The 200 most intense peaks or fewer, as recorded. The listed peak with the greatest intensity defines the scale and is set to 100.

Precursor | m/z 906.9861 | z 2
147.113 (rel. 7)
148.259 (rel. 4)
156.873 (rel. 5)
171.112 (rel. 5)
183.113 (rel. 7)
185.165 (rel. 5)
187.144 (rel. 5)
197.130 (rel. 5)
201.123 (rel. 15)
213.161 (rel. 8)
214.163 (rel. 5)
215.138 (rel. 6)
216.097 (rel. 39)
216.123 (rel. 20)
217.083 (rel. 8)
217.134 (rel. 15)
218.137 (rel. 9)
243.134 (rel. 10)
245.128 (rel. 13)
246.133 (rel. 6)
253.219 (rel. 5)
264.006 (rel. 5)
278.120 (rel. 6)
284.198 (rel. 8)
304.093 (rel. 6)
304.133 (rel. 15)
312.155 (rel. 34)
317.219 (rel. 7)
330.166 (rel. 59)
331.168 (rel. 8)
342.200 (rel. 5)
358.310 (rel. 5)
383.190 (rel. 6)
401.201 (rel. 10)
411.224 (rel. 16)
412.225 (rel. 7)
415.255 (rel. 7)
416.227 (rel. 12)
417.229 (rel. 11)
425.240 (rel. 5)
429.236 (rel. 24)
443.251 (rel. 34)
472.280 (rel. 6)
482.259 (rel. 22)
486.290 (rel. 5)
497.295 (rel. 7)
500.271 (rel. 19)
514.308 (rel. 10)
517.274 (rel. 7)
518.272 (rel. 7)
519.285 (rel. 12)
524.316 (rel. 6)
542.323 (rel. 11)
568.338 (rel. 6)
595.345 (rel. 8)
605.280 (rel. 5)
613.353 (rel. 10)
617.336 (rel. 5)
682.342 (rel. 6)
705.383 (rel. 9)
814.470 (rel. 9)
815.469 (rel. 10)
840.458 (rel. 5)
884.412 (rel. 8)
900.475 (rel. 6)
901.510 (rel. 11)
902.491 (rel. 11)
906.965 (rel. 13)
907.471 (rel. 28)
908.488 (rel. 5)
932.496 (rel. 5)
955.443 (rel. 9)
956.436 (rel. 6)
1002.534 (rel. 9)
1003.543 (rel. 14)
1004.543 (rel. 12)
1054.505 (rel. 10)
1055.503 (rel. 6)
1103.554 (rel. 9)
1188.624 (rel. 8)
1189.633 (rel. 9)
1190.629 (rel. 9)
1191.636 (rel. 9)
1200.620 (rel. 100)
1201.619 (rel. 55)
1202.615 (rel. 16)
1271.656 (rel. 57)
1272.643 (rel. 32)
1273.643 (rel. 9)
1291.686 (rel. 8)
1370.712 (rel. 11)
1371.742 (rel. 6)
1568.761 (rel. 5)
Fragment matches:
y1 147.11
y3 317.22
y6 705.38
y8 932.50
y10 1103.55
y11 1200.62
y12 1271.66
y13 1370.71
b2 201.12
b3 330.17
b4 443.25
b5 542.32
b6 613.35
b2-H2O 183.11
b3-H2O 312.16
b4-H2O 425.24
b5-H2O 524.32
b6-H2O 595.35
a4 415.26
int VA 171.11
int LV-CO 185.17
int LV 213.16
int EL-CO 215.14
int SE 217.08
int EL 243.13
int LVA 284.20
int ELV 342.20
int SELV 429.24
b3 iso1 331.17
y11 iso1 1201.62
y11 iso2 1202.62
Ranking:
- LSELVAPGNVQWMAAVK (0.99)
PTMs: none
Molecular formula: C82H133N21O23S
Theoretical neutral mass: 1811.9604 Da
Error: -1.5 ppm
Matched intensity: 48%
Backbone bonds with an ion: 10 of 16
Taxon: Bos taurus
Residues whose order the peaks leave open: L1-S2, G8-N9, V10-Q11, W12-A14, A15-V16

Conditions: The origin of the sample is Bos taurus. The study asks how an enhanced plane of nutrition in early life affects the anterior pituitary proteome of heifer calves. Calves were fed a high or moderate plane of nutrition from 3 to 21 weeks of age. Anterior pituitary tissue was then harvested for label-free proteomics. Sample conditions: material: anterior pituitary; treatment: high plane of nutrition; time: 21 weeks of age. Cleavage enzyme: trypsin. Instrument used: Q Exactive HF. Fragmentation used: HCD.